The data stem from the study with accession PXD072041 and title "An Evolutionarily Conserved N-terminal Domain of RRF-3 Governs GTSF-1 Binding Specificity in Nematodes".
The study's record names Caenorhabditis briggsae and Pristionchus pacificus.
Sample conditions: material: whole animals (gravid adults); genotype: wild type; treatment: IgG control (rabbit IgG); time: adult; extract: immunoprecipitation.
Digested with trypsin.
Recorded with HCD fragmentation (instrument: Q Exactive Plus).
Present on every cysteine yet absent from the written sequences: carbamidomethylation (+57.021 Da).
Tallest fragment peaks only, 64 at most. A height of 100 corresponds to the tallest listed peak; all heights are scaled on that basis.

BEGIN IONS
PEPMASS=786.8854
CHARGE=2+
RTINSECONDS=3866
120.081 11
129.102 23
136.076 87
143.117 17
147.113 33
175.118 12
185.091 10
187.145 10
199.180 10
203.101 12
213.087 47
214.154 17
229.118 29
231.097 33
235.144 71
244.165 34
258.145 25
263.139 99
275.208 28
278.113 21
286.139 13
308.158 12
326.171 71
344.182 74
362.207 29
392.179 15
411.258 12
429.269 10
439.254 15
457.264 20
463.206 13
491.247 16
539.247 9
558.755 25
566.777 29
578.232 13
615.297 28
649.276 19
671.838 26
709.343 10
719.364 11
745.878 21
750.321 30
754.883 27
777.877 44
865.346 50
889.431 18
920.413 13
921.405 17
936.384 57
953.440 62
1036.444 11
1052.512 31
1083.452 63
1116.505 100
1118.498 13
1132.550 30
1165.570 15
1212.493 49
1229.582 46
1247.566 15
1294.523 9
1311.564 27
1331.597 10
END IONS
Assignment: ETLLYSM[Oxidation]EWEKK (very high)
PTMs: oxidation on M7
Monoisotopic mass: 1571.7541 Da
Intensity explained: 47%
Bonds covered: 7 of 11
Marked peaks: 129.102 -> y1-H2O+; 136.076 -> Y immonium; 147.113 -> y1+; 203.101 -> a2+; 213.087 -> b2-H2O+; 231.097 -> b2+; 258.145 -> internal-EK; 275.208 -> y2+; 326.171 -> b3-H2O+; 344.182 -> b3+; 429.269 -> a4+; 439.254 -> b4-H2O+; 457.264 -> b4+; 558.755 -> y8++; 615.297 -> y9++; 671.838 -> y10++; 719.364 -> y5+; 754.883 -> p-CH4SO++; 777.877 -> p-H2O++; 953.440 -> y7+; 1052.512 -> y8-CH4SO+; 1116.505 -> y8+; 1229.582 -> y9+